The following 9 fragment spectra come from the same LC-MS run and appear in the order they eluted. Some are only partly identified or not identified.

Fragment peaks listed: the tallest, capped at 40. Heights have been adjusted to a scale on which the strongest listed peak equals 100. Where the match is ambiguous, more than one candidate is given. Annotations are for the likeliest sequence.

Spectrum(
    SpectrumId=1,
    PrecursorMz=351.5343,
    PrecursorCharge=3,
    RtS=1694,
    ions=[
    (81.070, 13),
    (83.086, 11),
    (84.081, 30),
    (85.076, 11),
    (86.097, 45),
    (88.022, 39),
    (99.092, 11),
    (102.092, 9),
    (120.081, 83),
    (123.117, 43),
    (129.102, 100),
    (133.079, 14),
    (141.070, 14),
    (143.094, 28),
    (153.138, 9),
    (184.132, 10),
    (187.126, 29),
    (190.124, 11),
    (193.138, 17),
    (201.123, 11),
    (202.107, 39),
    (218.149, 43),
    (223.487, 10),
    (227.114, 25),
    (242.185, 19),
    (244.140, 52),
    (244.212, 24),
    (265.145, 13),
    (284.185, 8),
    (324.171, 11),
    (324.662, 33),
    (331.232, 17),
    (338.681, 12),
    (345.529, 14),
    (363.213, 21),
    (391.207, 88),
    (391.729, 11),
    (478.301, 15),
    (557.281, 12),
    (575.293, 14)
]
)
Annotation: 218.149: y2, 331.232: y3, 478.301: y4, 244.140: b2, 391.207: b3, 575.293: b5, 201.123: y2-NH3, 227.114: b2-NH3, 557.281: b5-H2O, 363.213: a3, 345.529: p-H2O 3+, 242.185: internal LK, 84.081: imm(K-NH3), 86.097: imm(L/I), 120.081: imm(F)
Putative peptide: SRFPSFLKA
Est. probability: 99%
Modified residues: none | Backbone bonds with an ion: 5 of 8

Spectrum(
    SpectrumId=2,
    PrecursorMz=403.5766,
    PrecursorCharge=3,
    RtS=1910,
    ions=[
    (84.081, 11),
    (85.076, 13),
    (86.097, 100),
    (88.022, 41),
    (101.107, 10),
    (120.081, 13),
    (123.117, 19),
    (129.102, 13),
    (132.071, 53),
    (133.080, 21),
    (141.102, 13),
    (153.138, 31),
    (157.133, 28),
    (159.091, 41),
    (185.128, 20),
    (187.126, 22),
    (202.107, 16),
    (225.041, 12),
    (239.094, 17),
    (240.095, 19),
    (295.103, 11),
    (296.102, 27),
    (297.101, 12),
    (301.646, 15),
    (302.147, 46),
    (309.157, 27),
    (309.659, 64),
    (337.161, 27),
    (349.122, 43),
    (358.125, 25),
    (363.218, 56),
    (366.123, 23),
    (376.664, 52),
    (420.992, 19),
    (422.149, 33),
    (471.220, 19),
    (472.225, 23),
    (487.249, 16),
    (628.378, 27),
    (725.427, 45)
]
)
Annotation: 628.378: y5, 725.427: y6, 363.218: y6 2+, 185.128: b2, 129.102: y1-H2O, 157.133: a2, 84.081: imm(K-NH3), 86.097: imm(L/I), 101.107: imm(K), 159.091: imm(W)
Putative peptide: IALWPPVREK
Est. probability: 55%
Alternative assignments: something else [45%]

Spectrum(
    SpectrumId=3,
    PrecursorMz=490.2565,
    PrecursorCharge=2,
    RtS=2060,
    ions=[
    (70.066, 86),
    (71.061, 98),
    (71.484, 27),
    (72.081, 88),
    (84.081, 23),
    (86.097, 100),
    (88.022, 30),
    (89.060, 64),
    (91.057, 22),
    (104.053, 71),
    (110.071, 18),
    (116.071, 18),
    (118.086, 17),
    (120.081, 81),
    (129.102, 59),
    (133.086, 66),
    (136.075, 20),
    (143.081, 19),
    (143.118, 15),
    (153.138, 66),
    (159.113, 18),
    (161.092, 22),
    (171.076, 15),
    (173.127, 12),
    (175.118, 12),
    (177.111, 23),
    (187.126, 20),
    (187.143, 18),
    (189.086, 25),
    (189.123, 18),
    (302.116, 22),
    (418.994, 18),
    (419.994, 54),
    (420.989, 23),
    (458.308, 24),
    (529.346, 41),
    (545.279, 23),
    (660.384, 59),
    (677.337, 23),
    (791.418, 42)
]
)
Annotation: 175.118: y1, 458.308: y4, 529.346: y5, 660.384: y6, 791.418: y7, 189.086: b2, 171.076: b2-H2O, 302.116: b3-H2O, 161.092: a2, 86.097: imm(L/I), 104.053: imm(M)
Putative peptide: STMMAGLLR
Est. probability: 99%
Modified residues: none | Backbone bonds with an ion: 5 of 8

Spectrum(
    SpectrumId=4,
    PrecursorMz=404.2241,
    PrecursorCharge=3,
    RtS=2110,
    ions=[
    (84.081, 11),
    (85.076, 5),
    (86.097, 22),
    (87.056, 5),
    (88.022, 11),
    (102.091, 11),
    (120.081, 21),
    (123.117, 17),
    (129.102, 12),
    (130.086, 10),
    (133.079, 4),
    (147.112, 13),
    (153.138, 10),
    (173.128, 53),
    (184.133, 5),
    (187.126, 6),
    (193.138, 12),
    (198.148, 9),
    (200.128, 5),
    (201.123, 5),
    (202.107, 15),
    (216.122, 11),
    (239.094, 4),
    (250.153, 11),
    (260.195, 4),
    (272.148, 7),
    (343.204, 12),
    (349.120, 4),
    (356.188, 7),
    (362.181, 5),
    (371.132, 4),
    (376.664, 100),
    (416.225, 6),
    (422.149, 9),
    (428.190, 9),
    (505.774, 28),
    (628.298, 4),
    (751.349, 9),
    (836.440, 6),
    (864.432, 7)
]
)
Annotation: 147.112: y1, 260.195: y2, 505.774: y8 2+, 201.123: b2, 129.102: y1-H2O, 130.086: y1-NH3, 173.128: a2, 84.081: imm(K-NH3), 86.097: imm(L/I), 120.081: imm(F)
Putative peptide: SLFDRQGFLK
Est. probability: 90%
Modified residues: none | Backbone bonds with an ion: 3 of 9

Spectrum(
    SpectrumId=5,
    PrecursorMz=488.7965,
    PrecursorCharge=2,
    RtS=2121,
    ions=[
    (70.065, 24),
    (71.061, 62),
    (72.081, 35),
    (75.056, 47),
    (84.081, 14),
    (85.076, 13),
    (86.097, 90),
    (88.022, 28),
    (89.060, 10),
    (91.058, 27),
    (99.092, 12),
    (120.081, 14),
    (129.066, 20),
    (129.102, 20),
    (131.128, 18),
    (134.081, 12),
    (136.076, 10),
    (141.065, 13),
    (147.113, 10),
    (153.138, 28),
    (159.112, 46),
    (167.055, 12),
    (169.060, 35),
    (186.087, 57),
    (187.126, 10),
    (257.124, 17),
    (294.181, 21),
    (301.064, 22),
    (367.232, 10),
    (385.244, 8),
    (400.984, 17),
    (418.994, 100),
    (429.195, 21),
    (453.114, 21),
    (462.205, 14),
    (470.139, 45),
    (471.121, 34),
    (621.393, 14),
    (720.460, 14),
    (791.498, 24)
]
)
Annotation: 147.113: y1, 294.181: y2, 621.393: y5, 720.460: y6, 791.498: y7, 186.087: b2, 257.124: b3, 129.102: y1-H2O, 169.060: b2-NH3, 385.244: internal AVTL, 72.081: imm(V), 84.081: imm(K-NH3), 86.097: imm(L/I), 120.081: imm(F)
Putative peptide: GQAVTLIFK
Est. probability: 99%
Modified residues: none | Backbone bonds with an ion: 5 of 8

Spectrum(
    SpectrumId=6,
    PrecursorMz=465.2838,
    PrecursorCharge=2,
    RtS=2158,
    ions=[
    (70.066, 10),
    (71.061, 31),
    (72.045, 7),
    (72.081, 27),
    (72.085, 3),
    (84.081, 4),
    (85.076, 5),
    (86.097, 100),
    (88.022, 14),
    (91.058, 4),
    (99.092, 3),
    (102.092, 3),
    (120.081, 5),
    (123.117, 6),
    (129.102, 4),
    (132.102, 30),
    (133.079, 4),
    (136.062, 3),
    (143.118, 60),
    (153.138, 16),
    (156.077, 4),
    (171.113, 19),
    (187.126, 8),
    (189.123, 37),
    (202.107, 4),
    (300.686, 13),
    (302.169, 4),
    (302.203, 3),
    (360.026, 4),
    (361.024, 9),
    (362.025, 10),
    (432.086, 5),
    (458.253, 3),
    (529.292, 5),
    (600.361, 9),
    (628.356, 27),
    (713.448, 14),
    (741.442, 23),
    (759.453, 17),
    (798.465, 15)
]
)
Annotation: 132.102: y1, 189.123: y2, 302.203: y3, 759.453: y7, 171.113: b2, 458.253: b4, 529.292: b5, 628.356: b6, 741.442: b7, 798.465: b8, 143.118: a2, 600.361: a6, 713.448: a7, 72.081: imm(V), 86.097: imm(L/I)
Putative peptide: AVMRAVIGI
Est. probability: 99%
Modified residues: none | Backbone bonds with an ion: 6 of 8

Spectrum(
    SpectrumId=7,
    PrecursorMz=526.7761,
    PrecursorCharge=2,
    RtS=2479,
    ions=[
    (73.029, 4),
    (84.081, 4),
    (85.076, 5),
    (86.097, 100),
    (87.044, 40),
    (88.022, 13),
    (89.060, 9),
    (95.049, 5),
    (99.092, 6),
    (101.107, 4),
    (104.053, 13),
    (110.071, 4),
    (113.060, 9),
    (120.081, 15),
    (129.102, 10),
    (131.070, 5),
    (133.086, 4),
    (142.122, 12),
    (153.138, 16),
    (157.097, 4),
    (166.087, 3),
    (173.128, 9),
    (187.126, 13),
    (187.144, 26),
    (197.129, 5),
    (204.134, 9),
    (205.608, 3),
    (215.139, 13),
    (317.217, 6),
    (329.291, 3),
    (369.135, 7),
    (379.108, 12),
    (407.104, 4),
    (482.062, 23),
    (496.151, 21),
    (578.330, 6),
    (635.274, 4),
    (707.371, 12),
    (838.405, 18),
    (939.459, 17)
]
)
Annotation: 204.134: y2, 317.217: y3, 578.330: y5, 707.371: y6, 838.405: y7, 939.459: y8, 215.139: b2, 129.102: y1-H2O, 197.129: b2-H2O, 187.144: a2, 84.081: imm(K-NH3), 86.097: imm(L/I), 101.107: imm(K), 104.053: imm(M), 120.081: imm(F)
Putative peptide: ITMENFLGK
Est. probability: 99%
Modified residues: none | Backbone bonds with an ion: 6 of 8

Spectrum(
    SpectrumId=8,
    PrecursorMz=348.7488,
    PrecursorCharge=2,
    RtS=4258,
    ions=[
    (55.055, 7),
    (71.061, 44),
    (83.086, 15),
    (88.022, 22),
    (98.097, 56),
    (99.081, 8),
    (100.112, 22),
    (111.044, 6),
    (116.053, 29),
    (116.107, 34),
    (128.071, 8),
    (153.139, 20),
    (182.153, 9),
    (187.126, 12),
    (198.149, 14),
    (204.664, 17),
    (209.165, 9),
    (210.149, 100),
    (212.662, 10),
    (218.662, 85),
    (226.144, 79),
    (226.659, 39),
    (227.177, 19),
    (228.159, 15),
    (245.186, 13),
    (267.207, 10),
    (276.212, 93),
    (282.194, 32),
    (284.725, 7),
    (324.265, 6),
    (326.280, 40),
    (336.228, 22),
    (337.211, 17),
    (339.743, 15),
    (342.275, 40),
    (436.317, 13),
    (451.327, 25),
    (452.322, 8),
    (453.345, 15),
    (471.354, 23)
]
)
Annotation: no ion series assigned
Putative peptide: unknown

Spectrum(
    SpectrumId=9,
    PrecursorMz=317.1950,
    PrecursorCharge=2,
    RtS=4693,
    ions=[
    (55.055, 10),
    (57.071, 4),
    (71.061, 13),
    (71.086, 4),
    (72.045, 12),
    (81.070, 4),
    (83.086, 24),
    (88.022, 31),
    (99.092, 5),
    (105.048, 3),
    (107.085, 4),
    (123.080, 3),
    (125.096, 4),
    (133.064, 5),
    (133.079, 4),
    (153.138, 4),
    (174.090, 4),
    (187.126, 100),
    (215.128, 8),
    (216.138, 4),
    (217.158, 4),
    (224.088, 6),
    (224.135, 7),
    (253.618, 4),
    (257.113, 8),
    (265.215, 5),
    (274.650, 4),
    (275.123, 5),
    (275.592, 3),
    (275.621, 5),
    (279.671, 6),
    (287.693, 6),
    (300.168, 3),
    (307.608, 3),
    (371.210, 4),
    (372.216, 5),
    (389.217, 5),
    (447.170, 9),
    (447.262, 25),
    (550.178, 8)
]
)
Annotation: no ion series assigned
Putative peptide: unidentified

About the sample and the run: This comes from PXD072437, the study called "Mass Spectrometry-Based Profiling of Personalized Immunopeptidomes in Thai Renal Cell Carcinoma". Taxonomy: Homo sapiens. Recorded for this sample: material: kidney tumour tissue; clinical group: renal cell carcinoma; extract: HLA class I immunopeptides (W6/32 immunoprecipitation); fraction: 5. Keep in mind that nobody digested this sample with a protease before measuring it. Instrument: Q Exactive HF.